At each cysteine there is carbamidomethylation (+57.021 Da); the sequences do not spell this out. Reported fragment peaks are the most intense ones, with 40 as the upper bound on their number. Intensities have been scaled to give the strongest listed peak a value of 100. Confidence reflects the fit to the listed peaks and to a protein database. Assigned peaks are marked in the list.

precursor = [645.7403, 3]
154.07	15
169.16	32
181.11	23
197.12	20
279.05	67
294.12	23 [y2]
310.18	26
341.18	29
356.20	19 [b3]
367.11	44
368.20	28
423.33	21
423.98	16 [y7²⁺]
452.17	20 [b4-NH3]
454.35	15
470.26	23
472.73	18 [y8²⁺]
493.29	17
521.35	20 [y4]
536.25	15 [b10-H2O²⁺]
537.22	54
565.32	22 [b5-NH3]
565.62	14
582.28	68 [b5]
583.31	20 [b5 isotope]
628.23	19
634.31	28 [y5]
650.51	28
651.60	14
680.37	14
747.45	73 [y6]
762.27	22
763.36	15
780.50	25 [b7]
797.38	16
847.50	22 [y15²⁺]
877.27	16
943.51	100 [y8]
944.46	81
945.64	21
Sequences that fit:
1) IQNLLPTIVPVILNLFK [99%]
PTMs: none
Formula: C94H159N21O22
Cleavages seen: 10 of 16
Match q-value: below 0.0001
From protein: DUF937 domain-containing protein (Tery_2733, Q111A7)
Protein's organism: Trichodesmium erythraeum
Order taken from the database: I1-Q2, P6-T7, I8-V9, N14-L15, F16-K17

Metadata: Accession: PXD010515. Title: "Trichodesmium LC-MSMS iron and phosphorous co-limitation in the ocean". This sample is of Trichodesmium erythraeum IMS101 origin. Recorded for this sample: strain: IMS101. The proteins had been digested by trypsin. The instrument was Orbitrap Fusion. Fragment masses are of low resolution, good to about 0.5 m/z.